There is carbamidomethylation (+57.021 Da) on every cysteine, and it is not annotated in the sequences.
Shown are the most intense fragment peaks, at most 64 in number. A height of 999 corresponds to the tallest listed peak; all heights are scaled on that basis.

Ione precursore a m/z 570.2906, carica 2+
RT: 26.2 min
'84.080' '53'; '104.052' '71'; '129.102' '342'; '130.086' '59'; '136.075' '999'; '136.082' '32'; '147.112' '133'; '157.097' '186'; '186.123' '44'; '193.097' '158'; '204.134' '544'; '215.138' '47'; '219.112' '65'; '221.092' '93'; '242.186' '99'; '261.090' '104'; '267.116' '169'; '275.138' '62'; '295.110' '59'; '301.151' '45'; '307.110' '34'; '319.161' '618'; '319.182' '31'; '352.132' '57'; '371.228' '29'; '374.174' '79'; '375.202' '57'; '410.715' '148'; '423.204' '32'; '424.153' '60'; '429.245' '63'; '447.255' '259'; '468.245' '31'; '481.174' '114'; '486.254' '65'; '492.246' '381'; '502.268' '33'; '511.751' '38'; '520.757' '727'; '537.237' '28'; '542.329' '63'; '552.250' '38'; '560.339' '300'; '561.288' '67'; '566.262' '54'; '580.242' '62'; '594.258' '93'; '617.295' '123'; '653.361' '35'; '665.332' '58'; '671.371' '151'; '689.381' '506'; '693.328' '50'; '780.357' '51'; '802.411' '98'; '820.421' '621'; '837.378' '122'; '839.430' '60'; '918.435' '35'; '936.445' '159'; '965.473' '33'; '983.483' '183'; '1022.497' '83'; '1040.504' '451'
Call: VGYMELKDGK
Probability: 99%
Theoretical neutral mass: 1138.5692 Da | Bond coverage: 9 of 9 | Source protein: Lipocalin-like domain-containing protein (CTI18_04615, A0A2G8IAY5) | Residues: 133-142 | Protein's organism: Prevotella intermedia
Labelled peaks: Imm-K-NH3 (84.080), Imm-M (104.052), a2 (129.102), y1-NH3 (130.086), Imm-Y (136.075), y1 (147.112), b2 (157.097), y2-H2O (186.123), GY-CO internal (193.097), y2 (204.134), GY internal (221.092), LK internal (242.186), ME internal (261.090), YM-CO internal (267.116), YM internal (295.110), y3-H2O (301.151), y3 (319.161), GYM internal (352.132), ELK internal (371.228), MEL internal (374.174), y7++ (410.715), YME internal (424.153), y4-H2O (429.245), y4 (447.255), GYME internal (481.174), ELKD internal (486.254), y8++ (492.246), MELK internal (502.268), y9-H2O++ (511.751), y9++ (520.757), YMEL internal (537.237), y5-H2O (542.329), a5 (552.250), y5 (560.339), precursor-H2O++ (561.288), b5 (580.242), a6 (665.332), y6-H2O (671.371), y6 (689.381), b6 (693.328), y7-H2O (802.411), y7 (820.421), b8-H2O (918.435), b8 (936.445), y8-H2O (965.473), y8 (983.483), y9-H2O (1022.497), y9 (1040.504)

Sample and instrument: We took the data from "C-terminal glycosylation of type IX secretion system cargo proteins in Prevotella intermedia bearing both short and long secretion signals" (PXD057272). The sample derives from Prevotella intermedia ATCC 25611 = DSM 20706. Sample conditions: strain: ATCC 25611; medium: brain-heart infusion and tryptic soy broth with hemin, vitamin K and cysteine; time: 24 h growth. Proteolytic enzyme: trypsin. The peptide ions were fragmented by HCD; the mass spectrometer was Orbitrap Fusion Lumos.